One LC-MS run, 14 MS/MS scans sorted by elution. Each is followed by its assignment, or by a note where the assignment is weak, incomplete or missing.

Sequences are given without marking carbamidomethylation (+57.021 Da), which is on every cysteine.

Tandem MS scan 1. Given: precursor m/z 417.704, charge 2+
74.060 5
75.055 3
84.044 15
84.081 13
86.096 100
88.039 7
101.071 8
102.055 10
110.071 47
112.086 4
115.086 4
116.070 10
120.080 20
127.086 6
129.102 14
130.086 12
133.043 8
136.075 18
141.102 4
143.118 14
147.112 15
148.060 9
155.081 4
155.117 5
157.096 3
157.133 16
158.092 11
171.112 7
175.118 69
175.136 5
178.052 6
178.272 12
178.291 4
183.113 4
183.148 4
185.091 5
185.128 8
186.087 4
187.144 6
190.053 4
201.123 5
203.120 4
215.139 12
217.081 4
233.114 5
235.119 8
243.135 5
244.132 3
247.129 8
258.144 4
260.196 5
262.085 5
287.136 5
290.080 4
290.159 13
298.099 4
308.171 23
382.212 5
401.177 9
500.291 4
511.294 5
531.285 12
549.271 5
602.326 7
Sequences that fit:
#1 SPTCEIK	30%
Peak annotations:
147.112 y1 +K
260.196 y2 +I
549.271 y4 +CE
185.091 b2 +SP
129.102 y1-H2O
130.086 y1-NH3
157.096 a2
258.144 a3
74.060 Imm-T
84.044 Imm-E-H2O
84.081 Imm-K-NH3
86.096 Imm-L/I
102.055 Imm-E
133.043 Imm-C(cam)

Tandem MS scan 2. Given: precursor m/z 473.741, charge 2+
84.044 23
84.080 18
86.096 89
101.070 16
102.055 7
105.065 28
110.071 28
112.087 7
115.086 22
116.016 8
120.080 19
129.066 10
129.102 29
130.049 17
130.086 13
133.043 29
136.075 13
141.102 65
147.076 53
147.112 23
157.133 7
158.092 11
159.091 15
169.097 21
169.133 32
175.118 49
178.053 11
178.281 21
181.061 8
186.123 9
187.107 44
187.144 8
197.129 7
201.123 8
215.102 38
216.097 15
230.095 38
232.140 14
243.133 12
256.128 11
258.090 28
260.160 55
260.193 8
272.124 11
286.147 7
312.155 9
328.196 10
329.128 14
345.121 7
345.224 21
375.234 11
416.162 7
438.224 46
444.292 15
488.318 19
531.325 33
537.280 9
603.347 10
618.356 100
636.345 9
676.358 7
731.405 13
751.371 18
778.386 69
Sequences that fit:
#1 APCSSVLGR	99%
PTMs: only the fixed ones
Species: Homo sapiens
Peak annotations:
175.118 y1 +R
232.140 y2 +G
345.224 y3 +L
444.292 y4 +V
531.325 y5 +S
618.356 y6 +S
778.386 y7 +C
438.224 y8++ +P
169.097 b2 +AP
329.128 b3 +C
416.162 b4 +S
158.092 y1-NH3
328.196 y3-NH3
141.102 a2
345.121 internal-PCS
86.096 Imm-L/I
112.087 Imm-R-NH3
133.043 Imm-C(cam)

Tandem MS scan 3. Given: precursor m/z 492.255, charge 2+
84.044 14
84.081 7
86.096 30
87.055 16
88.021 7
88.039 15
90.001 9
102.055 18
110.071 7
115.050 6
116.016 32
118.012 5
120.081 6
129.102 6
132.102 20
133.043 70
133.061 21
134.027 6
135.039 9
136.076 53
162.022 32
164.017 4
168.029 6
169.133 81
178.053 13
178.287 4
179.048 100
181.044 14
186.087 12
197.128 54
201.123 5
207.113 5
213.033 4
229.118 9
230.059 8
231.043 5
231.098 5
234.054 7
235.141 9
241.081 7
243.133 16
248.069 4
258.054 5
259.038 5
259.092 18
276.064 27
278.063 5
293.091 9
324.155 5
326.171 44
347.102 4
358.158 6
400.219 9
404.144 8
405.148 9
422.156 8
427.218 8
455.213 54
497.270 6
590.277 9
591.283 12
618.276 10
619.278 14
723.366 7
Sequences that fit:
#1 KPSSPPEEL	70%
Peak annotations:
132.102 y1 +L
400.219 b4
497.270 b5 +P
723.366 b7 +PE
243.133 y2-H2O
84.044 Imm-E-H2O
84.081 Imm-K-NH3
86.096 Imm-L/I
102.055 Imm-E

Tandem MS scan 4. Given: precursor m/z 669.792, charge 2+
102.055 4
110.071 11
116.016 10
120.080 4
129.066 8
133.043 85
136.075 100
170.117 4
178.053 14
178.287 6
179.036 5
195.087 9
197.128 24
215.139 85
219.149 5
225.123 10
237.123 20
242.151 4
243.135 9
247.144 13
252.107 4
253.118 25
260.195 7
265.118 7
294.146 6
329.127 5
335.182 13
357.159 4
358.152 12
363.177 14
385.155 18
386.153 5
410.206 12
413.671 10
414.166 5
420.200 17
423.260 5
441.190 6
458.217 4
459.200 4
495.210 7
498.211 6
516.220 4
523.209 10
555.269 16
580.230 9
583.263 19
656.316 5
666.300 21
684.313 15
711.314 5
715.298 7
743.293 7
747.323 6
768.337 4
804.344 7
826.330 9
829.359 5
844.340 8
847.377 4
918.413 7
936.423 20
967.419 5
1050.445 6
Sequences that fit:
#1 EICPAGHGYTYA	85%
PTMs: only the fixed ones
Species: Homo sapiens
Peak annotations:
253.118 y2 +YA
711.314 y6
768.337 y7 +G
936.423 y9 +PA
243.135 b2 +EI
918.413 y9-H2O
225.123 b2-H2O
385.155 b3-H2O
747.323 b7-H2O
804.344 b8-H2O
967.419 b9-H2O
102.055 a1
215.139 a2
329.127 internal-CPA
358.152 internal-HGY
363.177 internal-PAGH
386.153 internal-CPAG
420.200 internal-PAGHG
459.200 internal-HGYT
583.263 internal-PAGHGY
110.071 Imm-H
133.043 Imm-C(cam)
136.075 Imm-Y

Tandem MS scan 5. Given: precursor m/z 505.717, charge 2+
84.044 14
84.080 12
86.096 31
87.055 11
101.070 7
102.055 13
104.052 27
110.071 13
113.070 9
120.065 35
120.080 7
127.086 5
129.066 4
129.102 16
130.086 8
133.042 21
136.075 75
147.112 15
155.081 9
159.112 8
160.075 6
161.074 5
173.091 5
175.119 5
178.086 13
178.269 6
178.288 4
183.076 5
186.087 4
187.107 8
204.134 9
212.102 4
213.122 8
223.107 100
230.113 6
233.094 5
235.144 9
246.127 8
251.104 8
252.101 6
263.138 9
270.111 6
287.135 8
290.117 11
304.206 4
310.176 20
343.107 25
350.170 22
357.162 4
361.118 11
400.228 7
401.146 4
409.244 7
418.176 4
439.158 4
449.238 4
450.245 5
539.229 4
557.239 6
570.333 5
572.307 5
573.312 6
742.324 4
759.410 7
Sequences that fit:
#1 EACLTQGMT	50%
Peak annotations:
120.065 y1 +T
251.104 y2 +M
361.118 b3 +EAC
233.094 y2-H2O
290.117 y3-H2O
418.176 y4-H2O
183.076 b2-H2O
343.107 b3-H2O
557.239 b5-H2O
742.324 b7-H2O
102.055 a1
173.091 a2
287.135 internal-TQG
84.044 Imm-E-H2O
86.096 Imm-L/I
101.070 Imm-Q
104.052 Imm-M
133.042 Imm-C(cam)

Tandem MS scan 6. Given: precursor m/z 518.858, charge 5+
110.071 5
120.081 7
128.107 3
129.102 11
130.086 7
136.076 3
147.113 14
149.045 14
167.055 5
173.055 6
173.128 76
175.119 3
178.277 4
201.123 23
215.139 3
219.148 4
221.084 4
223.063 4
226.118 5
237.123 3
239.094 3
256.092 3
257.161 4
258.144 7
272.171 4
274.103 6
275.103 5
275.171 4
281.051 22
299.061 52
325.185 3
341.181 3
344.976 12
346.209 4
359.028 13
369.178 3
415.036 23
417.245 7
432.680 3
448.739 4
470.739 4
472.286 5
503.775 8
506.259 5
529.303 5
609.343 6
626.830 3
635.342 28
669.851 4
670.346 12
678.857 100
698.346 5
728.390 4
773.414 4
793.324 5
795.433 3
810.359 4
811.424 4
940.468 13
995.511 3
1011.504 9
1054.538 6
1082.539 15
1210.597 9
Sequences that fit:
#1 PQVLPHSHVEEDTDPNSVHSIPR	90%
PTMs: none
Species: Homo sapiens
Peak annotations:
175.119 y1 +R
272.171 y2 +P
472.286 y4 +SI
609.343 y5 +H
795.433 y7 +SV
503.775 y9++ +PN
226.118 b2 +PQ
325.185 b3 +V
448.739 b8++
110.071 Imm-H

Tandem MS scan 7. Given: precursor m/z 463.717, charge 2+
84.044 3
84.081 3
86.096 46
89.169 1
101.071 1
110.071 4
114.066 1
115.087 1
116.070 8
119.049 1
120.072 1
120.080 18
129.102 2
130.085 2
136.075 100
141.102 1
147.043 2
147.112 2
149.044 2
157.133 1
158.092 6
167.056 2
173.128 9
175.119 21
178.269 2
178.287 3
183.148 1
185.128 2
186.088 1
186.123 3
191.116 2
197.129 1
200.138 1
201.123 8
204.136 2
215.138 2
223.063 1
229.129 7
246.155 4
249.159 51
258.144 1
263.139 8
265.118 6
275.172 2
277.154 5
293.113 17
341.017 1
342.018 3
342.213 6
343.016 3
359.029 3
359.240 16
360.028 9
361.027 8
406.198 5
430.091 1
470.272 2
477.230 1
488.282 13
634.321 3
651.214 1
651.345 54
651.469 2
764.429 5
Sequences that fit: unassigned

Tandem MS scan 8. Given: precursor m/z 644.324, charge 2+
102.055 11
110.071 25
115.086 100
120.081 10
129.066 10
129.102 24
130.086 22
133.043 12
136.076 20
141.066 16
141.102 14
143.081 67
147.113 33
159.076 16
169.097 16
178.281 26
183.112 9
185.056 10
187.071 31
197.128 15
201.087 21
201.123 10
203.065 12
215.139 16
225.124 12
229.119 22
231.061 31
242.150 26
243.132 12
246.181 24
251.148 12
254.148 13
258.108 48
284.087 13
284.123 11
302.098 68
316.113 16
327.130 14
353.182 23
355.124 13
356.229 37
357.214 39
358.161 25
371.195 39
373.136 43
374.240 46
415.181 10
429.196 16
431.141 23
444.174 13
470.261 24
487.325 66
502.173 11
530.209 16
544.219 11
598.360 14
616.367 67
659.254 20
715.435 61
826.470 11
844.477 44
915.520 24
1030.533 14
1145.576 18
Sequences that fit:
#1 AADDAEVEIQVK	99%
PTMs: none
Species: Homo sapiens
Peak annotations:
147.113 y1 +K
246.181 y2 +V
374.240 y3 +Q
487.325 y4 +I
616.367 y5 +E
715.435 y6 +V
844.477 y7 +E
915.520 y8 +A
1030.533 y9 +D
1145.576 y10 +D
143.081 b2 +AA
258.108 b3 +D
373.136 b4 +D
444.174 b5 +A
129.102 y1-H2O
130.086 y1-NH3
356.229 y3-H2O
357.214 y3-NH3
598.360 y5-H2O
826.470 y7-H2O
355.124 b4-H2O
115.086 a2
159.076 internal-AD-CO
187.071 internal-AD
201.087 internal-AE
201.123 internal-EV-CO
203.065 internal-DD-CO
215.139 internal-EI-CO
225.124 internal-EI-H2O
229.119 internal-EV
231.061 internal-DD
242.150 internal-IQ
243.132 internal-EI
302.098 internal-ADD
316.113 internal-DAE
353.182 internal-EIQ-H2O
358.161 internal-EVE
371.195 internal-EIQ
415.181 internal-DAEV
429.196 internal-AEVE
431.141 internal-DDAE
470.261 internal-VEIQ
102.055 Imm-E

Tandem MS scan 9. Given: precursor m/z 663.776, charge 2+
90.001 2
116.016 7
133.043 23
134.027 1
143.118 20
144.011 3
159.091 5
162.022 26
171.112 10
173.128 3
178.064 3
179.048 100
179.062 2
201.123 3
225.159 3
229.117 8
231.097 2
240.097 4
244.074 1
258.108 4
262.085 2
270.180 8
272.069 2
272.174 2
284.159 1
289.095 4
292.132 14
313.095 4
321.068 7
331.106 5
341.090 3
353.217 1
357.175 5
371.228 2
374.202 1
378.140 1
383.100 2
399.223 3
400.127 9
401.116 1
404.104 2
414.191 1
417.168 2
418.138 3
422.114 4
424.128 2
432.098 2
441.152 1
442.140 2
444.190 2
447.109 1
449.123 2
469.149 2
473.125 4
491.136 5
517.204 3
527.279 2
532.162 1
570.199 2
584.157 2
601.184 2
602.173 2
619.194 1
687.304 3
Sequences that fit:
#1 GIVEQCCTSIC	99%
PTMs: only the fixed ones
Species: Homo sapiens
Peak annotations:
179.048 y1 +C
292.132 y2 +I
171.112 b2 +GI
270.180 b3 +V
399.223 b4 +E
527.279 b5 +Q
143.118 a2
371.228 a4
173.128 internal-SI-CO
201.123 internal-SI
229.117 internal-VE
240.097 internal-EQ-H2O
244.074 internal-CT-H2O
258.108 internal-EQ
262.085 internal-CT
289.095 internal-QC
321.068 internal-CC
357.175 internal-VEQ
400.127 internal-EQC-H2O
404.104 internal-CCT-H2O
418.138 internal-EQC
422.114 internal-CCT
449.123 internal-QCC
517.204 internal-VEQC
133.043 Imm-C(cam)

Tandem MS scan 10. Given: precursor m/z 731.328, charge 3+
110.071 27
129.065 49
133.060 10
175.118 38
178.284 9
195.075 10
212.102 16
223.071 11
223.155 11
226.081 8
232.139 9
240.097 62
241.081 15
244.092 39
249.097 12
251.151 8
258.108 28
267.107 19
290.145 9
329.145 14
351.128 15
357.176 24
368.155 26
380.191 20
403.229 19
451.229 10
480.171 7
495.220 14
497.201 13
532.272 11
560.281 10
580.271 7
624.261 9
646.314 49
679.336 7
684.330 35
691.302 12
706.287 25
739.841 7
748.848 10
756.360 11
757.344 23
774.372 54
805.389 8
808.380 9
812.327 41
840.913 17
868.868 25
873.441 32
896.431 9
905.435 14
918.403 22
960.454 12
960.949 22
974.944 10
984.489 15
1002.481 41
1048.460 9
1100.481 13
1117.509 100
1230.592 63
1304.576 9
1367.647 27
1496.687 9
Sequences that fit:
#1 DQLVIPDGQEEEQEAAGEGR and a sodium ion in place of a proton (+21.982 Da), position not fixed by the fragments	40%
Peak annotations:
175.118 y1 +R
232.139 y2 +G
560.281 y6
706.287 y13++
812.327 y15++ +PD
868.868 y16++ +I
918.403 y17++ +V
974.944 y18++ +L
244.092 b2 +DQ
357.176 b3 +L
1117.509 b10
226.081 b2-H2O
1100.481 b10-NH3
240.097 internal-AGE-H2O
258.108 internal-AGE
329.145 internal-QEA

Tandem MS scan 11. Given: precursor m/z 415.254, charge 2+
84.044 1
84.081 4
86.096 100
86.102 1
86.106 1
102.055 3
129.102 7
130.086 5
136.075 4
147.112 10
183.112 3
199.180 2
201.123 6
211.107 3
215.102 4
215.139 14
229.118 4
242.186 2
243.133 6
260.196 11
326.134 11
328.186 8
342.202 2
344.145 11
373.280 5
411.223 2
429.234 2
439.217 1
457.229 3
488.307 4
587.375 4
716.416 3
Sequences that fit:
#1 EVIDLLK	70%
#2 EIVDIIK	5%
Peak annotations, assuming the first:
147.112 y1 +K
260.196 y2 +L
373.280 y3 +L
488.307 y4 +D
229.118 b2 +EV
342.202 b3 +I
457.229 b4 +D
129.102 y1-H2O
130.086 y1-NH3
242.186 y2-H2O
211.107 b2-H2O
439.217 b4-H2O
102.055 a1
201.123 a2
429.234 a4
328.186 internal-VID
84.044 Imm-E-H2O
84.081 Imm-K-NH3
86.096 Imm-L/I

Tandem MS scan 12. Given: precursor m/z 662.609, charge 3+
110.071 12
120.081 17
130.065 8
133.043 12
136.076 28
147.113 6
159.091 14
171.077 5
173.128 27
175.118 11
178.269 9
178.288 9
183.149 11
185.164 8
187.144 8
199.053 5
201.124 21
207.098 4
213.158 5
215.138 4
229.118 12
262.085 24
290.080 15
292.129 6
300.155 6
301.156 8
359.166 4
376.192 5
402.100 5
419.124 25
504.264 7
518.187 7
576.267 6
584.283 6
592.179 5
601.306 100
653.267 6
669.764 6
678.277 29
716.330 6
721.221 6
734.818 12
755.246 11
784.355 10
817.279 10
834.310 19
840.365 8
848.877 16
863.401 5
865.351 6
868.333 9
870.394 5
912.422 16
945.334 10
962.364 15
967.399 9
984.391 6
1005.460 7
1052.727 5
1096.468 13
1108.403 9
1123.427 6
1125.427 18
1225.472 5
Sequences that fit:
#1 CEEVIPDEEFDPQNSR + a sodium ion in place of a proton (+21.982 Da) (site open)	90%
Species: Homo sapiens
Peak annotations:
175.118 y1 +R
376.192 y3 +NS
601.306 y5 +PQ
301.156 y5++
716.330 y6 +D
863.401 y7 +F
678.277 y11++
734.818 y12++ +I
784.355 y13++ +V
848.877 y14++ +E
290.080 b2 +CE
419.124 b3 +E
518.187 b4 +V
865.351 b7 +IPD(na)
1123.427 b9 +EE
359.166 y3-NH3
584.283 y5-NH3
669.764 y11-NH3++
840.365 y14-NH3++
133.043 a1
262.085 a2
185.164 internal-VI-CO
201.124 internal-EV-CO
213.158 internal-VI
229.118 internal-EV
755.246 internal-PD(na)EEFD
120.081 Imm-F

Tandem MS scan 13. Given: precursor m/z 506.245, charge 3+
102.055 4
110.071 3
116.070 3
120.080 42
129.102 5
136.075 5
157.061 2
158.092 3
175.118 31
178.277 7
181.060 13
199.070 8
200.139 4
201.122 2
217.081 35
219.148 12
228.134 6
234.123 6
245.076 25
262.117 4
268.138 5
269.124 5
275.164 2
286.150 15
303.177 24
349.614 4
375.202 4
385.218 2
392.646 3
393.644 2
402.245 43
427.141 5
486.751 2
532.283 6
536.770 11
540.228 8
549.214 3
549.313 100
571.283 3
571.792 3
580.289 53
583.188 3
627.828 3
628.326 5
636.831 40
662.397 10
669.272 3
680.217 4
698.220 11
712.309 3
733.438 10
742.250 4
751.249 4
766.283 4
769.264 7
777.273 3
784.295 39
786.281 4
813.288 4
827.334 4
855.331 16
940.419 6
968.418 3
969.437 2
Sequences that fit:
#1 DEISTTDAIFVQR + a sodium ion in place of a proton (+21.982 Da) (site open)	90%
Species: Homo sapiens
Peak annotations:
175.118 y1 +R
303.177 y2 +Q
402.245 y3 +V
549.313 y4 +F
662.397 y5 +I
733.438 y6 +A
536.770 y9++ +TTD(na)
580.289 y10++ +S
636.831 y11++ +I
245.076 b2 +DE
784.295 b7
855.331 b8 +A
968.418 b9 +I
158.092 y1-NH3
286.150 y2-NH3
385.218 y3-NH3
532.283 y4-NH3
571.283 y10-H2O++
627.828 y11-H2O++
766.283 b7-H2O
217.081 a2
827.334 a8
940.419 a9
200.139 internal-VQ-CO
201.122 internal-IS
228.134 internal-VQ
375.202 internal-FVQ
427.141 internal-STTD(na)
102.055 Imm-E
120.080 Imm-F

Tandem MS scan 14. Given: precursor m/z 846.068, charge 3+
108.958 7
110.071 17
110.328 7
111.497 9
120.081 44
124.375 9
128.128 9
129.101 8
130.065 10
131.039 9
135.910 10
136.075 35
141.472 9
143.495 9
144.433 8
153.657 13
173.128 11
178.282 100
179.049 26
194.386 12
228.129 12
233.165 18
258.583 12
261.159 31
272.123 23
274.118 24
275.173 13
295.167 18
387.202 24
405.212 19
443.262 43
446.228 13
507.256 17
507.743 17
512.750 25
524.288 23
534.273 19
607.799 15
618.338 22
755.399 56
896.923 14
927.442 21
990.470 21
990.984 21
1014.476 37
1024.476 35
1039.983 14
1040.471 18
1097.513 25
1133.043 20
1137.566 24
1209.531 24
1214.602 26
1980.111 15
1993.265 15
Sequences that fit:
#1 DGVADVSIEDSVISLSGDHCIIGR and a sodium ion in place of a proton (+21.982 Da), position not fixed by the fragments	40%
Peak annotations:
618.338 y5
755.399 y6 +H
927.442 y8 +GD
1014.476 y9 +S
507.743 y9++
1214.602 y11 +SL
607.799 y11++
990.470 y18++
1097.513 y20++ +DV
1133.043 y21++ +A
272.123 b3 +DGV
1209.531 b12
110.071 Imm-H

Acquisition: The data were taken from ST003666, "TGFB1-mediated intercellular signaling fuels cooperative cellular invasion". The sample was sourced from Homo sapiens. The sample: material: conditioned medium; strain: follower subpopulation. Protease for the digest: trypsin. Recorded with HCD fragmentation (instrument: Thermo Orbitrap Fusion Lumos Tribrid).